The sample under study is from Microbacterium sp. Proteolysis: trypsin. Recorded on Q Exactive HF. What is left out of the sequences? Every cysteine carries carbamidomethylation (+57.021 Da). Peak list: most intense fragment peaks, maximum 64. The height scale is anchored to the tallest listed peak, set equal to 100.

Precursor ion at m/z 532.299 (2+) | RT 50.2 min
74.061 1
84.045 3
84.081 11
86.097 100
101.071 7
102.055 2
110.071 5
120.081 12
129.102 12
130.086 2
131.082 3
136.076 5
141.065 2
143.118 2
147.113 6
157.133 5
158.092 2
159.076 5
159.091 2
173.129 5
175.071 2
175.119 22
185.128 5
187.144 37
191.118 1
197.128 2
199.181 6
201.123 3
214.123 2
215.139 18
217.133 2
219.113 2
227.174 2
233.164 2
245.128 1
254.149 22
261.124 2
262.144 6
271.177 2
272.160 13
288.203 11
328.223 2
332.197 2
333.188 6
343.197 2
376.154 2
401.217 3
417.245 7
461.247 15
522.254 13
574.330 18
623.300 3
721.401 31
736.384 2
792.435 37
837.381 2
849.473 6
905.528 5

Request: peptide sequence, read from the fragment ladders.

Precursor neutral mass is 1062.583 Da (m/z 532.299, charge state 2+).

Here is the y series, read from the C-terminus and starting from water plus a proton (19.018):
y1 175.119: +156.101 = R
y3 333.188: +158.069 = a gap that could be A + S, or G + T
y4 461.247: +128.059 = Q
y5 574.330: +113.083 = L/I
y6 721.401: +147.071 = F
y7 792.435: +71.034 = A
y8 905.528: +113.093 = L/I
Remainder from the last y ion to MH+: 158.06 = a gap that could be A + S, or G + T

Reading the b ions from the N-terminus, with a proton (1.007) as the start:
b2 159.076: +158.069 = a gap that could be A + S, or G + T
b3 272.160: +113.084 = L/I
b4 343.197: +71.037 = A

Reading, N- to C-terminus: <158.069>LAFLQ<158.069>R (unresolved stretches are given as masses). Leu and Ile weigh the same, so both are written L.

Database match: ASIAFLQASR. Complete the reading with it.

The gap of 158.069 is AS, calculated 158.069.
The gap of 158.069 is AS, calculated 158.069.
The peptide's calculated mass is 1062.582 Da.

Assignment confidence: 99%
Fragment annotation:
84.045	imm. Q-NH3
86.097	imm. L/I
101.071	imm. Q
120.081	imm. F
131.082	a2+
141.065	b2-H2O+
157.133	internal-IA-CO
158.092	y1-NH3+
159.076	b2+
173.129	internal-SI-CO
175.119	y1+
185.128	internal-IA
191.118	internal-AF-CO
201.123	internal-SI
219.113	internal-AF
245.128	y2-NH3+
254.149	b3-H2O+
272.160	b3+
332.197	internal-IAF
333.188	y3+
343.197	b4+
461.247	y4+
574.330	y5+
721.401	y6+
792.435	y7+
905.528	y8+